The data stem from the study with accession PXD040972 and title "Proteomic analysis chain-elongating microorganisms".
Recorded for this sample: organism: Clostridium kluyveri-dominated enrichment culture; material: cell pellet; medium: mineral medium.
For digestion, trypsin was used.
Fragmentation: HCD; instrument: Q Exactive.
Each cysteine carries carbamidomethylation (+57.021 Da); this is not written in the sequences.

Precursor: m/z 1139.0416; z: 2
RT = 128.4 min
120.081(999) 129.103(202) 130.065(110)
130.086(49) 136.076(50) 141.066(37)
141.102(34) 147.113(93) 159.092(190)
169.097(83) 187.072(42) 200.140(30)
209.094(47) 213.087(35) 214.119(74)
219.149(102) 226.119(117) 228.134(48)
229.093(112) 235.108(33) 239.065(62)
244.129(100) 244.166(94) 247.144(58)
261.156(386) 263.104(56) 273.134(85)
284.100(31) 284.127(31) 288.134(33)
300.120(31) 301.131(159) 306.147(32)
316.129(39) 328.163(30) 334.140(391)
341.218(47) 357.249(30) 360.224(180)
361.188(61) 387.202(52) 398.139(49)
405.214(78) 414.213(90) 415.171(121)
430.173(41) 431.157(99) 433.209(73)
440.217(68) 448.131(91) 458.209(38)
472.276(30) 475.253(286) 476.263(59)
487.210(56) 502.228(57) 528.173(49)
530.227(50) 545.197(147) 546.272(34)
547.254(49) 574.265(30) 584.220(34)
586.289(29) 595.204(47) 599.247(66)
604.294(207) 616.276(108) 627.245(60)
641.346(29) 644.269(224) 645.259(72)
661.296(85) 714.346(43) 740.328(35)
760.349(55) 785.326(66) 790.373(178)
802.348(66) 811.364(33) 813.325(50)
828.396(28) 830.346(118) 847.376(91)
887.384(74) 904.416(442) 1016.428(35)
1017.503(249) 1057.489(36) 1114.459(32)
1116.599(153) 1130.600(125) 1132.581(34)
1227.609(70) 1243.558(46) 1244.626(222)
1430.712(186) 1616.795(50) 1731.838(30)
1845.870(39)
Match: ADFVNNWWNLINWEDVNK (prob. 99%)
Modifications: none
Molecular formula: C106H145N27O30
Monoisotopic mass: 2276.0651 Da
Error: +1.6 ppm
Intensity explained: 73%
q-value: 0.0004
Observed mass: 2276.069 Da
Ions assigned: 120.081 -> imm F | 129.103 -> y1-H2O+ | 130.086 -> y1-NH3+ | 147.113 -> y1+ | 159.092 -> imm W | 187.072 -> b2+ | 200.140 -> internal NL-CO | 214.119 -> internal VN | 219.149 -> internal FV-CO | 228.134 -> internal NL | 229.093 -> internal NN | 235.108 -> internal DF-CO | 244.129 -> y2-NH3+ | 247.144 -> internal FV | 261.156 -> y2+ | 263.104 -> internal DF | 273.134 -> internal NW-CO | 301.131 -> internal NW | 306.147 -> a3+ | 316.129 -> b3-H2O+ | 328.163 -> internal VNN | 334.140 -> b3+ | 341.218 -> internal NLI | 360.224 -> y3+ | 361.188 -> internal FVN | 405.214 -> a4+ | 414.213 -> internal WNL | 415.171 -> internal NNW | 430.173 -> internal NWE | 431.157 -> internal WED | 433.209 -> b4+ | 475.253 -> y4+ | 487.210 -> internal NWW | 530.227 -> b5-NH3+ | 545.197 -> internal NWED | 547.254 -> b5+ | 586.289 -> y5-H2O+ | 604.294 -> y5+ | 644.269 -> b6-NH3+ | 661.296 -> b6+ | 790.373 -> y6+ | 830.346 -> b7-NH3+ | 847.376 -> b7+ | 887.384 -> y7-NH3+ | 904.416 -> y7+ | 1016.428 -> b8-NH3+ | 1017.503 -> y8+ | 1227.609 -> y10-NH3+ | 1243.558 -> b10-NH3+ | 1244.626 -> y10+ | 1430.712 -> y11+ | 1616.795 -> y12+